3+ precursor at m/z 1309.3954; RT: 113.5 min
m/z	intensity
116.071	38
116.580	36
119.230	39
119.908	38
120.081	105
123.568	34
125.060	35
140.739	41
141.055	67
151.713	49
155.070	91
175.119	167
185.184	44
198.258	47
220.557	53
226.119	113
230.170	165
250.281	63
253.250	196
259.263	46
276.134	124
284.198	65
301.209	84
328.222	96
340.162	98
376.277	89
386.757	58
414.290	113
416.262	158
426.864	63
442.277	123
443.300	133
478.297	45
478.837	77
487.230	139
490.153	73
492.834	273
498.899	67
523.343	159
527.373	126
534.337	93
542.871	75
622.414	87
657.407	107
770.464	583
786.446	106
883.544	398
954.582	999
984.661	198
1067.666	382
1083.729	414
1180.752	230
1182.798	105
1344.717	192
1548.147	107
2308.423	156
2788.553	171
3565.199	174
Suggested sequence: [TMT6plex]-ALLQDIAILTGAEFQASDLGLLVENTTIEQLGLAR - 90%
Formula: C172[13C]4H294N43[15N]O56
Monoisotopic mass: 3925.1615 Da
Explained intensity: 51%
Observed mass: 3925.164 Da
Residues the ladder does not order: Q4-D5, T10-V23, E24-I28, Q30-L31, G32-A34
Fragment assignments:
mz,ion
175.119,y1 +R
416.262,y4 +GLA
657.407,y6 +QL
786.446,y7 +E
1344.717,y12
301.209,b1 +[TMT6plex]-A
414.290,b2 +L
527.373,b3 +L
770.464,b5 +QD
883.544,b6 +I
954.582,b7 +A
1067.666,b8 +I
1180.752,b9 +L
276.134,internal FQ
284.198,internal LGL
328.222,internal ILT
120.081,F immonium
230.170,cleaved tag

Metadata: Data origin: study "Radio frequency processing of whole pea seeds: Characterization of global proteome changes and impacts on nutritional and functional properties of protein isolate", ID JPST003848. Sample organism: Lathyrus oleraceus subsp. oleraceus. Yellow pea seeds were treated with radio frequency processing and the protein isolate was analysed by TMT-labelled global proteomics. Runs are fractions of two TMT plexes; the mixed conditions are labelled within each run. Experimental condition: material: seed protein isolate. Digest: trypsin. Instrument used: Q Exactive.